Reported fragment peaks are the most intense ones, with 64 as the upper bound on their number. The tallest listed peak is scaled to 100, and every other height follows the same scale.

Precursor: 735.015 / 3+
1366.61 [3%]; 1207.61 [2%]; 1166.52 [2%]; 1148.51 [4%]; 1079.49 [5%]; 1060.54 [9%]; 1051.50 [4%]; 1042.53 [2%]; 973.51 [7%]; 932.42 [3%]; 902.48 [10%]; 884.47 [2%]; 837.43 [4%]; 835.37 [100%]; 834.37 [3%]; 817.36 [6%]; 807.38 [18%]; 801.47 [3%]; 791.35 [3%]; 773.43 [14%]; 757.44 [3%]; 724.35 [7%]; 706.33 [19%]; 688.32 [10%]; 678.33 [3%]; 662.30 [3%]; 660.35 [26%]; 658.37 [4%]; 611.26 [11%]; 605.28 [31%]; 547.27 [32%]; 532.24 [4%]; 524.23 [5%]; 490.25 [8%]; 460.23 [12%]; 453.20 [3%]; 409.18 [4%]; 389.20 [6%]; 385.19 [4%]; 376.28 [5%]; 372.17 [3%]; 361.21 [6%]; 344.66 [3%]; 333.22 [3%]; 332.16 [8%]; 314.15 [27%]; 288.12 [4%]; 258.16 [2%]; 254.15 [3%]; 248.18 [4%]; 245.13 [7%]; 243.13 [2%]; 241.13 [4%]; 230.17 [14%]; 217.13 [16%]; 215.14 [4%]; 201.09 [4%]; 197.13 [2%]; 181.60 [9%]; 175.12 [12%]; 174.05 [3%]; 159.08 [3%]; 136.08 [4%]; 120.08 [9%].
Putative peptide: (+229.16)-MEDTEPFSAELLSAMM(+15.99)R
Certainty: about even
Not ruled out: (+229.16)-MEDTEPFSAELLSAM(+15.99)MR, about even
Source protein: Guanine nucleotide-binding protein G(o) subunit alpha (Gnao1, P59215); Taxon: Rattus norvegicus
Assignments, taking the likeliest candidate: b5 835.37; y5-CH4SO 547.27; b3 605.28; int(PFS-H2O) 314.15; y6-CH4SO 660.35; b4 706.33; a5 807.38; int(PF-CO) 217.13; tag ion 230.17; y7-CH4SO 773.43; y4-CH4SO 460.23; y1 175.12; y5 611.26; b4-H2O 688.32; y8-CH4SO 902.48; F immonium 120.08; y10-CH4SO 1060.54; int(PFS) 332.16; b2 490.25; y9-CH4SO 973.51; y6 724.35; int(PF) 245.13; b1 361.21; b5-H2O 817.36; y3-CH4SO 389.20; y4 524.23; b7 1079.49; b8-H2O 1148.51; int(EL-CO) 215.14; int(SAE) 288.12; a7 1051.50; int(PFSAE) 532.24; int(AE) 201.09; y7 837.43; y3 453.20; int(SA) 159.08; a4 678.33; b10 1366.61; b6 932.42; a1 333.22; y11-CH4SO 1207.61; b8 1166.52; int(EL) 243.13; y2-CH4SO 258.16

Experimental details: The sample under study is from Rattus norvegicus. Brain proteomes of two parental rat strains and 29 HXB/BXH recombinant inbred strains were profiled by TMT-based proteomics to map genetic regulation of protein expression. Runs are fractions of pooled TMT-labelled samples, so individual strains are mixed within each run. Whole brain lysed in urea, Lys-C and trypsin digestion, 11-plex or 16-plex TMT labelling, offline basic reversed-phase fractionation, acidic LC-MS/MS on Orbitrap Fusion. The sample was digested using trypsin. Instrument = Orbitrap Fusion; fragmentation = HCD.